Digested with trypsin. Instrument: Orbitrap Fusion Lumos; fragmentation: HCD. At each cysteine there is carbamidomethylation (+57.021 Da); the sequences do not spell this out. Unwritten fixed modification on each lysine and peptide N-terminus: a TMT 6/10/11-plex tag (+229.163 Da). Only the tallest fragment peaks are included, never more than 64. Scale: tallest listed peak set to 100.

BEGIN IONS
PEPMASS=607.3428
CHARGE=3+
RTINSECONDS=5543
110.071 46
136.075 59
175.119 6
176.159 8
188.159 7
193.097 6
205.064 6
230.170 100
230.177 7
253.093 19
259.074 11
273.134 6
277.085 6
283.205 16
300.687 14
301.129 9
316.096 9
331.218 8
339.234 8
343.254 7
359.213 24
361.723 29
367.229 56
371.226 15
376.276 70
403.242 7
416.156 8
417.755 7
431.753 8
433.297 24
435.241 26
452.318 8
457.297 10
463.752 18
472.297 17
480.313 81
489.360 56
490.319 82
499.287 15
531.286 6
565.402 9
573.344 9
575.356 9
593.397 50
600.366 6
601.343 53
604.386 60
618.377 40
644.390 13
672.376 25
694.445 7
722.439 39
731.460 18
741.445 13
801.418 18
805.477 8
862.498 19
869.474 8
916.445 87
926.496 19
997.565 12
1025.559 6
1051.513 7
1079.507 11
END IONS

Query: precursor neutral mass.
Taking the proton mass 1.00728 off the m/z and then multiplying by 3 gives 1819.007 Da.

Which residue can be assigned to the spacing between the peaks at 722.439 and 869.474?
The spacing comes out at 147.035. That corresponds to methionine (M) with oxidation, residue mass 147.035.

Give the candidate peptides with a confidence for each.
HLIEM[Oxidation]GYLQGGK (0.99)

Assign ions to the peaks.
{"110.07": "Imm-H", "136.08": "Imm-Y", "205.06": "int M[Oxidation]G", "230.17": "intact tag", "259.07": "int EM[Oxidation]-H2O", "277.09": "int EM[Oxidation]", "339.23": "a1", "361.72": "b4++", "367.23": "b1", "376.28": "y1", "433.30": "y2", "435.24": "b5++", "452.32": "a2", "463.75": "b6++", "480.31": "b2", "490.32": "y3", "565.40": "a3", "593.40": "b3", "600.37": "y4-H2O", "601.34": "precursor-H2O+++", "618.38": "y4", "694.45": "a4", "722.44": "b4", "731.46": "y5", "805.48": "b5-CH4SO", "862.50": "b6-CH4SO", "869.47": "b5", "926.50": "b6", "1025.56": "b7-CH4SO"}

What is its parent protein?
N-acylneuraminate cytidylyltransferase (CMAS, A0A0B8RZN2), residues 223 to 234.

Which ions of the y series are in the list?
y1, y2, y3, y4 and y5.